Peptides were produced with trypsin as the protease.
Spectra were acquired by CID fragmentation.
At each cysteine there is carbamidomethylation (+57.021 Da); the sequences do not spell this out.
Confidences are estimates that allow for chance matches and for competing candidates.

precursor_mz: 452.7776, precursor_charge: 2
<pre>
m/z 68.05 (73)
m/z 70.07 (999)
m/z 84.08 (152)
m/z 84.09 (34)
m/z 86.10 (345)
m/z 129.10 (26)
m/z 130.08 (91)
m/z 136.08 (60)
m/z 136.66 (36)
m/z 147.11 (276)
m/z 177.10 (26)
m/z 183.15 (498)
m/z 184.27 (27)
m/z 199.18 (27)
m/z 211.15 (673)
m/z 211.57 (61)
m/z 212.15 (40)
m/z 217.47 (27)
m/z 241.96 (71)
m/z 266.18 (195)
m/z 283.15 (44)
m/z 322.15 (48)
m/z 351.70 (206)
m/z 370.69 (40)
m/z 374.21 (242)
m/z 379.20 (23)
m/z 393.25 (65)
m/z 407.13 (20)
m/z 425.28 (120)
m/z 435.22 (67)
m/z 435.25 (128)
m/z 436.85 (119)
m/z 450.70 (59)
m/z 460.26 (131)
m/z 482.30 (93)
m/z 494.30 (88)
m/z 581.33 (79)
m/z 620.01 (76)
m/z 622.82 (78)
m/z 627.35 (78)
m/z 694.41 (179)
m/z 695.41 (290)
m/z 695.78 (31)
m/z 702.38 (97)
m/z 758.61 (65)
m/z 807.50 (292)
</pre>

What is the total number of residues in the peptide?
Its length is 8 residues.

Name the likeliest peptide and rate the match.
PLLSAYIK, 0.99

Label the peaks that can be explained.
| m/z | ion |
|---|---|
| 70.07 | immonium P |
| 84.08 | immonium K-NH3 |
| 86.10 | immonium L/I |
| 129.10 | y1-H2O |
| 130.08 | y1-NH3 |
| 136.08 | immonium Y |
| 147.11 | y1 |
| 183.15 | a2 |
| 211.15 | b2 |
| 393.25 | b4-H2O |
| 482.30 | b5 |
| 494.30 | y4 |
| 581.33 | y5 |
| 627.35 | b6-H2O |
| 694.41 | y6 |
| 807.50 | y7 |

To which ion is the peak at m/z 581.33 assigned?
The peak at m/z 581.33 is assigned to y5, which represents the last 5 residues (SAYIK), charge 1+.

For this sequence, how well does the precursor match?
The mass error is -2.5 ppm, as the calculated m/z is 452.7788.